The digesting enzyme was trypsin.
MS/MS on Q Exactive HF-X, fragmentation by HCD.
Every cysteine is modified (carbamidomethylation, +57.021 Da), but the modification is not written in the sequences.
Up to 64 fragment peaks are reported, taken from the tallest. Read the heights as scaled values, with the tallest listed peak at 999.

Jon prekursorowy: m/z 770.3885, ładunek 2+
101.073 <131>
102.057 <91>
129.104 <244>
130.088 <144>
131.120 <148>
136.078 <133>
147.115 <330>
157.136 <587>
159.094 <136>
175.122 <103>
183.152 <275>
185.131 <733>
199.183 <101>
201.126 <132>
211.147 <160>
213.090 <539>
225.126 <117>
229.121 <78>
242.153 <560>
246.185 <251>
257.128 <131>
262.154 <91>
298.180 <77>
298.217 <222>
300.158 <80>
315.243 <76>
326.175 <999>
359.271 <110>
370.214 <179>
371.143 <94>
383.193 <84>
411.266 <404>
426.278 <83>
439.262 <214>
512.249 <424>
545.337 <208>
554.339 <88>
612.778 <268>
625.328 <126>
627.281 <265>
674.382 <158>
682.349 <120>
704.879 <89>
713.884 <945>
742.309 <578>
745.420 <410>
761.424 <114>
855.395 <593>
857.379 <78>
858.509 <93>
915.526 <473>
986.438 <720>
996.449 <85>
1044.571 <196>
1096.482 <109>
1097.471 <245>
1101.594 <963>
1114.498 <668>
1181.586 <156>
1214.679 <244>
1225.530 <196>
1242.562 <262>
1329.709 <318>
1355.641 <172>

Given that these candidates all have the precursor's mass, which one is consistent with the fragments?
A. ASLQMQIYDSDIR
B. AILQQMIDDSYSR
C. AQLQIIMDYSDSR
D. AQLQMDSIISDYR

Best fit: B
Looking at matched b and y ions, we get 1 for A, 14 for B, 6 for C and 1 for D.

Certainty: near certain
Peak identities: 175.122 y1, 262.154 y2, 512.249 y4, 627.281 y5, 742.309 y6, 855.395 y7, 986.438 y8, 1114.498 y9, 1242.562 y10, 1355.641 y11, 185.131 b2, 298.217 b3, 426.278 b4, 554.339 b5, 1096.482 y9-H2O, 1097.471 y9-NH3, 1225.530 y10-NH3, 612.778 y10-H2O 2+, 157.136 a2, 370.214 internal-LQQ, 101.073 immonium Q, 136.078 immonium Y
Likely co-fragmented peptide: LPDIGEGIAEGEIVK, 2+, precursor 770.43. Ions: 147.115 y1, 211.147 b2, 246.185 y2, 326.175 b3, 359.271 y3, 439.262 b4, 545.337 y5, 625.328 b6, 674.382 y6, 682.349 b7, 745.420 y7, 858.509 y8, 915.526 y9, 1044.571 y10, 1101.594 y11, 1181.586 b12, 1214.679 y12, 1329.709 y13